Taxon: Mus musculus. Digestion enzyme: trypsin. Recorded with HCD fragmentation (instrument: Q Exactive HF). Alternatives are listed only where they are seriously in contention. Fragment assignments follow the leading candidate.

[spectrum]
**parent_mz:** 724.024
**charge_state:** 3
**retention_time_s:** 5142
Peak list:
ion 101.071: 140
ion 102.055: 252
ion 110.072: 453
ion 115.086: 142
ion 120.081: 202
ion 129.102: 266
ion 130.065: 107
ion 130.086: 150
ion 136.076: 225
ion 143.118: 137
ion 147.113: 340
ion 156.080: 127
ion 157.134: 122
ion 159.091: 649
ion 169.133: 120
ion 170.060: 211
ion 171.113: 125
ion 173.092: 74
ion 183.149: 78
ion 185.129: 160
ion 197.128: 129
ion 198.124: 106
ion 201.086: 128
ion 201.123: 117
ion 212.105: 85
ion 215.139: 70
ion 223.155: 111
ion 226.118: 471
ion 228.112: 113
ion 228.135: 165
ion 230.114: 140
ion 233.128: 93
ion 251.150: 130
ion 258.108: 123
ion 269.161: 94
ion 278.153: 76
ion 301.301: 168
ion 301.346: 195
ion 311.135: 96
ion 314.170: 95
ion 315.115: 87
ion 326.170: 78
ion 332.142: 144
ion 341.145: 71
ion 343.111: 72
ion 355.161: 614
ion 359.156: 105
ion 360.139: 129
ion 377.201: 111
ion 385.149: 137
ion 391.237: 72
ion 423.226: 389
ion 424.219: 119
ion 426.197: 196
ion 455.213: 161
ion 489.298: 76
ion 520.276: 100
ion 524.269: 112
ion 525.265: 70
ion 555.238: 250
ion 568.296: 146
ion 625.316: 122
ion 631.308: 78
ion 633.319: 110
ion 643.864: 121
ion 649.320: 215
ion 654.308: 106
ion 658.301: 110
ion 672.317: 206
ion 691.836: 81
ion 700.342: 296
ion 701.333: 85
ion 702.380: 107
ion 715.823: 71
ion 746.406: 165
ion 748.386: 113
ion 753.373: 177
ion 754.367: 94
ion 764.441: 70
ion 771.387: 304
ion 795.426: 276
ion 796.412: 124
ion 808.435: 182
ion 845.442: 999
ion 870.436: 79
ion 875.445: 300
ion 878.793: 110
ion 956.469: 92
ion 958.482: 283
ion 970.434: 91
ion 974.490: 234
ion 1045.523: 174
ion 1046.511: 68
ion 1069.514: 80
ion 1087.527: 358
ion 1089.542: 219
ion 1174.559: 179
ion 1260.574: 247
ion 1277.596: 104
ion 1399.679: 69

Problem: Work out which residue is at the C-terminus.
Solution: Lysine (K)

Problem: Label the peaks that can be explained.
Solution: 147.113 (y1 +K), 278.153 (y2 +M), 391.237 (y3 +L), 520.276 (y4 +E), 649.320 (y5 +E), 748.386 (y6 +V), 845.442 (y7 +P), 423.226 (y7++), 974.490 (y8 +E), 1045.523 (y9 +A), 1174.559 (y10 +E), 1399.679 (y12 +PQ), 700.342 (y12++), 185.129 (b2 +LA), 314.170 (b3 +E), 672.317 (b6 +TQE), 771.387 (b7 +V), 129.102 (y1-H2O), 130.086 (y1-NH3), 631.308 (y5-H2O), 956.469 (y8-H2O), 691.836 (y12-NH3++), 525.265 (b5-H2O), 654.308 (b6-H2O), 753.373 (b7-H2O), 754.367 (b7-NH3), 157.134 (a2), 326.170 (internal-EVP), 341.145 (internal-ETQ-H2O), 355.161 (internal-PQE), 359.156 (internal-ETQ), 426.197 (internal-PQEA), 455.213 (internal-EPVE), 555.238 (internal-PQEAE), 568.296 (internal-PVEEL), 101.071 (immonium Q), 102.055 (immonium E)

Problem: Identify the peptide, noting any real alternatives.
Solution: LAETQEVPQEAEPVEELMK (0.99)